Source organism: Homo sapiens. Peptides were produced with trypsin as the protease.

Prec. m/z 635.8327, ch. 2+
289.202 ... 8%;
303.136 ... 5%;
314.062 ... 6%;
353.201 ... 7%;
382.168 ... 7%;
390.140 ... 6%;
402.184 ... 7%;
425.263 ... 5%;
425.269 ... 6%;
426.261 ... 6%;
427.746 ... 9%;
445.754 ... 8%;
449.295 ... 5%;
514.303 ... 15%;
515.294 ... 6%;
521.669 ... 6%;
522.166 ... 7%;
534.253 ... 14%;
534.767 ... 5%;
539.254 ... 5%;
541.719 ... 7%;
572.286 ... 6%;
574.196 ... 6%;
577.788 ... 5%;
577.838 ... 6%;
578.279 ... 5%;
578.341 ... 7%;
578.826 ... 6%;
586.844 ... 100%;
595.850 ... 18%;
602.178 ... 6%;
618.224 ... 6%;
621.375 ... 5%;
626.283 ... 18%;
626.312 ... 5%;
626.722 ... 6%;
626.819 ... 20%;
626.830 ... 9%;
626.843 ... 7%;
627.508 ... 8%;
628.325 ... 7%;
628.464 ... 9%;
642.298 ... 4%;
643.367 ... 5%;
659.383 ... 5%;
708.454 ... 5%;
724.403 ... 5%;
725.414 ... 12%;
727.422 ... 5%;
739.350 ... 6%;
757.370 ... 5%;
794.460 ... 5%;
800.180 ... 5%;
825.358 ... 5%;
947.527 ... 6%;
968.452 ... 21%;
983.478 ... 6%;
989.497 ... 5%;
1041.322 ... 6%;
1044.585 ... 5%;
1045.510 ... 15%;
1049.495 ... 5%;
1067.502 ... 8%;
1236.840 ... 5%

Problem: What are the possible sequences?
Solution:
1) KPGPPLS[+79.9663]PEIR, probability 99%

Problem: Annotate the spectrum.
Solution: y4 514.303 | y9 1045.510 | b7 757.370 | b9 983.478 | y8-98(2+) 445.754 | y9-98 947.527 | y10-98 1044.585 | b7-98 659.383 | b7-18 739.350 | p-98(2+) 586.844 | p-18(2+) 626.830

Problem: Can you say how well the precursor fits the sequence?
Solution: The computed m/z is 635.8314; the error is therefore +2.1 ppm.